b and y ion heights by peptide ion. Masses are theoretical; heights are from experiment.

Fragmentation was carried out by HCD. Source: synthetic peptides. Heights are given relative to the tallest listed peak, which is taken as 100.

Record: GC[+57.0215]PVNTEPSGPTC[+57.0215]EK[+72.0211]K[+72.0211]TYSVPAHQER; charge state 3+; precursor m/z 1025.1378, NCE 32
175.119 15 y(1)
285.143 3 y(4)++
304.162 4 y(2)
369.188 23 y(6)++
414.181 4 b(4)
432.220 3 y(3)
462.238 3 y(8)++
569.279 11 y(4)
640.316 6 y(5)
694.352 3 y(11)++
737.369 100 y(6)
758.314 3 b(7)
836.437 11 y(7)
858.931 4 y(13)++
923.469 15 y(8)
1037.997 2 y(16)++
1066.507 6 y(17)++
1086.533 7 y(9)
1187.580 13 y(10)
1387.696 5 y(11)

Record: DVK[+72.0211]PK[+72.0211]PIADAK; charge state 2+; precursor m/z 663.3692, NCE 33
147.113 17 y(1)
215.103 9 b(2)
218.150 28 y(2)
333.177 5 y(3)
404.214 12 y(4)
407.737 1 y(7)++
415.219 27 b(3)
456.263 20 y(8)++
517.298 1 y(5)
556.322 21 y(9)++
614.351 83 y(6)
814.467 10 y(7)
911.520 100 y(8)
1111.636 10 y(9)

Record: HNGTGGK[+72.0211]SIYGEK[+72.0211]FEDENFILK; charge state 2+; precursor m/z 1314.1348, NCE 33
147.113 42 y(1)
252.109 100 b(2)
260.197 62 y(2)
309.131 14 b(3)
373.281 31 y(3)
410.178 12 b(4)
520.349 21 y(4)
524.221 12 b(6)
634.392 17 y(5)
724.337 44 b(7)
763.435 36 y(6)
811.369 43 b(8)
878.462 40 y(7)
924.453 48 b(9)
1007.504 14 y(8)
1087.517 78 b(10)
1144.538 15 b(11)
1245.605 12 y(21)++
1273.581 44 b(12)
1354.689 12 y(10)
1473.697 44 b(13)
1540.753 18 y(12)
1620.765 12 b(14)
1749.808 17 b(15)

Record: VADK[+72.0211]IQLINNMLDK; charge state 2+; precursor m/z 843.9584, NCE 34
147.113 19 y(1)
171.113 33 b(2)
262.140 37 y(2)
286.140 26 b(3)
375.224 39 y(3)
486.256 76 b(4)
506.264 27 y(4)
599.340 20 b(5)
620.307 32 y(5)
727.398 8 b(6)
734.350 91 y(6)
840.483 10 b(7)
847.434 76 y(7)
960.518 80 y(8)
1088.577 100 y(9)
1201.661 64 y(10)
1401.777 4 y(11)
1516.804 7 y(12)

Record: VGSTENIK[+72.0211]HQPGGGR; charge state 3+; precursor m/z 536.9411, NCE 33
157.097 23 b(2)
175.119 4 y(1)
222.122 4 y(5)++
232.140 1 y(2)
244.129 5 b(3)
286.151 1 y(6)++
289.162 2 y(3)
345.177 1 b(4)
346.183 9 y(4)
354.680 7 y(7)++
443.236 100 y(5)
454.738 15 y(8)++
474.219 1 b(5)
511.281 9 y(9)++
568.302 21 y(10)++
571.295 28 y(6)
583.794 1 b(10)++
632.320 1 b(11)++
632.823 17 y(11)++
683.347 18 y(12)++
689.341 1 b(13)++
701.346 2 b(7)
708.354 48 y(7)
717.852 2 b(14)++
726.863 27 y(13)++
755.374 74 y(14)++
901.463 1 b(8)
908.470 32 y(8)
1021.554 7 y(9)
1038.521 1 b(9)
1135.597 6 y(10)
1264.639 2 y(11)

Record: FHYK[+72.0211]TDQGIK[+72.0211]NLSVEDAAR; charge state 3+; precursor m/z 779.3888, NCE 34
175.119 26 y(1)
246.156 6 y(2)
285.135 25 b(2)
317.193 24 y(3)
432.220 14 y(4)
448.198 16 b(3)
525.238 7 b(8)++
561.263 25 y(5)
648.314 15 b(4)
660.331 27 y(6)
747.363 100 y(7)
749.362 8 b(5)
795.402 3 b(12)++
860.447 33 y(8)
864.389 10 b(6)
974.490 64 y(9)
992.447 11 b(7)
1049.469 44 b(8)
1162.553 37 b(9)
1174.606 41 y(10)
1344.712 4 y(12)
1362.669 7 b(10)
1476.712 4 b(11)

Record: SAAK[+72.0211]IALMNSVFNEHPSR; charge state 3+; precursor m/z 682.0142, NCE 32
159.076 19 b(2)
175.119 100 y(1)
230.114 7 b(3)
262.151 1 y(2)
272.160 12 b(5)++
313.156 3 y(5)++
359.204 15 y(3)
370.178 1 y(6)++
430.230 16 b(4)
443.712 1 y(7)++
493.246 6 y(8)++
496.263 10 y(4)
536.762 1 y(9)++
543.314 2 b(5)
593.784 3 y(10)++
614.351 1 b(6)
659.304 4 y(11)++
715.846 4 y(12)++
727.435 2 b(7)
739.348 4 y(6)
751.364 4 y(13)++
843.419 1 b(15)++
886.417 13 y(7)
935.462 1 b(17)++
943.483 1 y(16)++
985.485 3 y(8)
1072.517 7 y(9)
1158.619 1 b(11)
1186.560 4 y(10)
1317.600 3 y(11)
1430.685 1 y(12)